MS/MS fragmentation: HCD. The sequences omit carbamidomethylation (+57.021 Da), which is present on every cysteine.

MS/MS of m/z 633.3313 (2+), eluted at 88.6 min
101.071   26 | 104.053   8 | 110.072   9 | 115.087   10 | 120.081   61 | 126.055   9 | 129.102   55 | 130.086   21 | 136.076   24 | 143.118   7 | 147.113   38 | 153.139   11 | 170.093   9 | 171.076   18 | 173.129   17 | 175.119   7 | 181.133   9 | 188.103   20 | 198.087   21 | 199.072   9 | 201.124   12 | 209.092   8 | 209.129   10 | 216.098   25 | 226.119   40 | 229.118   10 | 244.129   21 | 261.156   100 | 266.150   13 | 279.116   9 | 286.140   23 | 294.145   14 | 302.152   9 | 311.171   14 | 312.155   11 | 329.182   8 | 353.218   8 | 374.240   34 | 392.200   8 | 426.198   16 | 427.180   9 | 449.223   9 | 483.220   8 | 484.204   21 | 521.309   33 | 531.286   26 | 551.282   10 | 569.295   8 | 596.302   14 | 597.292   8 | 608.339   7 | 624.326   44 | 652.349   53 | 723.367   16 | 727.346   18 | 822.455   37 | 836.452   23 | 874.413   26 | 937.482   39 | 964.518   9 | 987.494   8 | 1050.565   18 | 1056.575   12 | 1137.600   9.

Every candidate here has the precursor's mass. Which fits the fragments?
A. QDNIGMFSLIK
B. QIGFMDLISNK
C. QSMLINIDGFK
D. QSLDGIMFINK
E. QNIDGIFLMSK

D: QSLDGIMFINK.

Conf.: 99%
Identified fragments: 147.11 y1 | 261.16 y2 | 374.24 y3 | 521.31 y4 | 652.35 y5 | 822.46 y7 | 937.48 y8 | 1050.57 y9 | 1137.60 y10 | 216.10 b2 | 329.18 b3 | 129.10 y1-18 | 130.09 y1-17 | 244.13 y2-17 | 198.09 b2-18 | 199.07 b2-17 | 311.17 b3-18 | 312.16 b3-17 | 426.20 b4-18 | 427.18 b4-17 | 483.22 b5-18 | 484.20 b5-17 | 596.30 b6-18 | 597.29 b6-17 | 727.35 b7-18 | 874.41 b8-18 | 987.49 b9-18 | 101.07 a1 | 188.10 a2 | 624.33 p-18^2 | 173.13 int SL-28 | 201.12 int SL | 229.12 int LD | 279.12 int MF | 286.14 int LDG | 302.15 int GIM | 392.20 int IMF | 449.22 int GIMF | 104.05 immonium M | 120.08 immonium F